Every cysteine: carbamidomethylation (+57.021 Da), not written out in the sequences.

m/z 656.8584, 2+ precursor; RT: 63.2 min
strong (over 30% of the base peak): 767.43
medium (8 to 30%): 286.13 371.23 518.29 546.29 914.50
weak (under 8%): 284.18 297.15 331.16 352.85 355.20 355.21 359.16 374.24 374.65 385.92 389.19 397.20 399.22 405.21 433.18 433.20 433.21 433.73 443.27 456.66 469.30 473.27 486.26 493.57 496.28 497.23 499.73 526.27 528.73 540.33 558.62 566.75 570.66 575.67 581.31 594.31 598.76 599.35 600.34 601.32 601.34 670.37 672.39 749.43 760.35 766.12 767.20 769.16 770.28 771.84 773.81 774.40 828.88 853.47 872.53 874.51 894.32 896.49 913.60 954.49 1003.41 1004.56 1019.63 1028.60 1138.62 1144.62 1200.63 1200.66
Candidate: IGDLFPALDVPR (firm, 99%)
Calculated mass: 1311.7187 Da
Precursor mass error: -12.5 ppm
Matched intensity: 55%
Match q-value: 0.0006
Neutral mass: 1311.702 Da
Termini: one end was not made by the enzyme
Residues the ladder does not order: I1-D3, V10-P11
Fragment ions: y3+ +VPR at 371.23; y4+ +D at 486.26; y5+ +L at 599.35; y6+ +A at 670.37; y7+ +P at 767.43; y8+ +F at 914.50; b3+ +IGD at 286.13; b4+ +L at 399.22; b5+ +F at 546.29; b11+ at 1138.62; y7-H2O+ at 749.43; y8-H2O+ at 896.49; a5+ at 518.29

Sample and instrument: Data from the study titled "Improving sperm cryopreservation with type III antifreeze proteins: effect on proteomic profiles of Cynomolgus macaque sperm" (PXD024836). Conditions of this sample: organism: Macaca fascicularis; material: sperm. Cleavage enzyme: trypsin. The peptides were measured on timsTOF Pro.